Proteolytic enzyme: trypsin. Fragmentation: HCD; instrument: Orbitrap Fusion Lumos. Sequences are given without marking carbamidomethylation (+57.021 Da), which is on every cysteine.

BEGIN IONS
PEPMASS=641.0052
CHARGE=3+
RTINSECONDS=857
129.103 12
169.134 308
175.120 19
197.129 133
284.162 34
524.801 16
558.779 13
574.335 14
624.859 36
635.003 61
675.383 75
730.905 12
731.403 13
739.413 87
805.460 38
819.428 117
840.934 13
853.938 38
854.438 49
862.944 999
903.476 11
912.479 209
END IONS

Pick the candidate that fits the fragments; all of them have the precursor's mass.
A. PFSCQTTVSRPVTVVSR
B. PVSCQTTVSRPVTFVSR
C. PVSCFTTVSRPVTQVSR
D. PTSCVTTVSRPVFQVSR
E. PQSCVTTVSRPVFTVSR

The answer is B.

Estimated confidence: 99%
Assignments:
m/z 175.120: y1
m/z 805.460: y7
m/z 524.801: y9++
m/z 574.335: y10++
m/z 624.859: y11++
m/z 675.383: y12++
m/z 739.413: y13++
m/z 819.428: y14++
m/z 862.944: y15++
m/z 912.479: y16++
m/z 197.129: b2
m/z 284.162: b3
m/z 558.779: b10++
m/z 730.905: y13-NH3++
m/z 853.938: y15-H2O++
m/z 854.438: y15-NH3++
m/z 903.476: y16-H2O++
m/z 169.134: a2
m/z 635.003: precursor-H2O+++
m/z 731.403: y13-NH3++ isotope